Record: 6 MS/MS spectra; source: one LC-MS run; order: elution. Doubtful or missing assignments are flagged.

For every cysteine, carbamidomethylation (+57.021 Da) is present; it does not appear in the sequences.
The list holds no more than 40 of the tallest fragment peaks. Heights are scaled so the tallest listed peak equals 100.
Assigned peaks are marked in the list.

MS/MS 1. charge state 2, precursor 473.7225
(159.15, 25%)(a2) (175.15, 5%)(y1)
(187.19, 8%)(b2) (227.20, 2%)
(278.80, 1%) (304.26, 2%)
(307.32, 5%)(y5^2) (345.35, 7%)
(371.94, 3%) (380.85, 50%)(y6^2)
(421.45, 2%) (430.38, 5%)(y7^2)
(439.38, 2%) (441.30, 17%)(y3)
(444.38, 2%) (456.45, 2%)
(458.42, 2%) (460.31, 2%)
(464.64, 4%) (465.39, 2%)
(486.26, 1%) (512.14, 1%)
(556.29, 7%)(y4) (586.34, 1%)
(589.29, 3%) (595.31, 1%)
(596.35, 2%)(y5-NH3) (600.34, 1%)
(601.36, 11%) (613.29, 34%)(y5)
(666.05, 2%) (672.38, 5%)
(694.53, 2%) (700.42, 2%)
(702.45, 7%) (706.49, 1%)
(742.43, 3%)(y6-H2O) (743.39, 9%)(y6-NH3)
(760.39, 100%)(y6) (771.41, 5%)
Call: SVFGDHER [firm]

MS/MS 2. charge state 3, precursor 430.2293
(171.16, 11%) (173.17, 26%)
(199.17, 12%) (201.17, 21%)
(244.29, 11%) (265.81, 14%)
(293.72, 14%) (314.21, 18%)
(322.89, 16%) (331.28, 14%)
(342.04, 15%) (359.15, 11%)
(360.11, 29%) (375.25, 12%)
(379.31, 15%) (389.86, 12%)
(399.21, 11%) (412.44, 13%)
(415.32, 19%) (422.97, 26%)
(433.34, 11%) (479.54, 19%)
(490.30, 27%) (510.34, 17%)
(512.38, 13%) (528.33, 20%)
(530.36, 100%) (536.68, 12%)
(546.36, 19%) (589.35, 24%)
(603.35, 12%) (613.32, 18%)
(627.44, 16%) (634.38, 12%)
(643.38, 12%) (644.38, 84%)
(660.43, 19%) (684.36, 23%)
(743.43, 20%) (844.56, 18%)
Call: unknown

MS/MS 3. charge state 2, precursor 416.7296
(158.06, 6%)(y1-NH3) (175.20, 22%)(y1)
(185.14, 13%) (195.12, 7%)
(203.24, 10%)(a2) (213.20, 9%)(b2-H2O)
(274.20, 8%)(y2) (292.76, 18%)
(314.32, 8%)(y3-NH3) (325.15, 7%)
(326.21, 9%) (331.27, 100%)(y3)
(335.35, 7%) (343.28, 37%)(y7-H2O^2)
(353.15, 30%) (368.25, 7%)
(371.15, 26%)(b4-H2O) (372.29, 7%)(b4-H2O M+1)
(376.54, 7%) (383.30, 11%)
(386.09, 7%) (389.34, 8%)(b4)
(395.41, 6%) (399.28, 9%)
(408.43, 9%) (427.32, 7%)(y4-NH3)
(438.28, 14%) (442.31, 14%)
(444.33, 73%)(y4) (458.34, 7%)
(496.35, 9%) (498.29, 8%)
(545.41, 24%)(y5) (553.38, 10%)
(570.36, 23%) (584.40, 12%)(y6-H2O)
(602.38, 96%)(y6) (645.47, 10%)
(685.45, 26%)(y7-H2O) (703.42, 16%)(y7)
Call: ETGTLGVR [firm]

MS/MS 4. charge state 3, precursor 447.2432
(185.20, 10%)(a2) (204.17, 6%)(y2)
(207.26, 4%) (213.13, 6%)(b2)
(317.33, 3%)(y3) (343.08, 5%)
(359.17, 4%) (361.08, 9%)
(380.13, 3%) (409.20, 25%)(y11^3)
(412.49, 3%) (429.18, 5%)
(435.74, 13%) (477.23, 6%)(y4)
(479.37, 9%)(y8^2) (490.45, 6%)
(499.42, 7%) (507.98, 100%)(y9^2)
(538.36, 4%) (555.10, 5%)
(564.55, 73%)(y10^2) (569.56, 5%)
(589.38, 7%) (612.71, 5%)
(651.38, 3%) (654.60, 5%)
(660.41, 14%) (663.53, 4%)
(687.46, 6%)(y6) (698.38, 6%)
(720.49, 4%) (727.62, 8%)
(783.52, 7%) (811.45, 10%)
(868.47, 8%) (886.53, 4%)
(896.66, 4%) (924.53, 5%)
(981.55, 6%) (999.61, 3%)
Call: DPLGNRPLCLGK [firm]

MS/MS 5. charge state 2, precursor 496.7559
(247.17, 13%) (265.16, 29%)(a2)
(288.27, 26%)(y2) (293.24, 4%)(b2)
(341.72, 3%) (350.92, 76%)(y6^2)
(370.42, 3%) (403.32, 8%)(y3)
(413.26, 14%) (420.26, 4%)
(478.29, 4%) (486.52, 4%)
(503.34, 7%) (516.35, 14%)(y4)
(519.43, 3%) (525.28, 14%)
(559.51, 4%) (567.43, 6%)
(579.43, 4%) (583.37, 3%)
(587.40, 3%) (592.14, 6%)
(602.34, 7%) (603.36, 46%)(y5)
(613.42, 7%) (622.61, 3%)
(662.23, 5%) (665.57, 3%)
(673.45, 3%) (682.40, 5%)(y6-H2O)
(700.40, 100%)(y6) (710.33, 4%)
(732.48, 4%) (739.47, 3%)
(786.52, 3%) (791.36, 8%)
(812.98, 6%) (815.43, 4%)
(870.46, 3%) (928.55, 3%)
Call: EYPSLDLR [good]

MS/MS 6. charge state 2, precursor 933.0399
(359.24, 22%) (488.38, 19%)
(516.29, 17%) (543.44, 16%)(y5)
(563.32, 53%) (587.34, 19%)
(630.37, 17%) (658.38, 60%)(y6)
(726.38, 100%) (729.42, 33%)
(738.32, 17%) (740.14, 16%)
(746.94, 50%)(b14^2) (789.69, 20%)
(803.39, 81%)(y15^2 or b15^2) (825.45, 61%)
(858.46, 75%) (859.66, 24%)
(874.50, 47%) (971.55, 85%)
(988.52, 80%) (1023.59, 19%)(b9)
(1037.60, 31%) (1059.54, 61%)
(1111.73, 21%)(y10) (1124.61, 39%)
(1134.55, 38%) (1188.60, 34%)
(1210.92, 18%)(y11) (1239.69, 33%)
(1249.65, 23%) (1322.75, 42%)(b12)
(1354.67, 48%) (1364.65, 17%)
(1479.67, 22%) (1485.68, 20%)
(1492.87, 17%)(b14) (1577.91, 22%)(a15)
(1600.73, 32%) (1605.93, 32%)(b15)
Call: LFEAGHVLRPSDLGLLK [fair]

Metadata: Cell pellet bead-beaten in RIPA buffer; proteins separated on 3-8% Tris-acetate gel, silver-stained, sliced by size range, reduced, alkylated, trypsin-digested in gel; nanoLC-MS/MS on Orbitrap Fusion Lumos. Sample conditions: run type: fraction series; organism: Candidatus Nanohaloarchaeum antarcticus with Halorubrum lacusprofundi (enrichment co-culture); material: cells (whole cell protein extract); extract: SDS-PAGE gel slice, in-gel trypsin digest; fraction: gel slice 52-95 kDa. Enzyme: trypsin. Which instrument? Orbitrap Fusion Lumos. The fragment scans are low resolution (about ±0.5 m/z).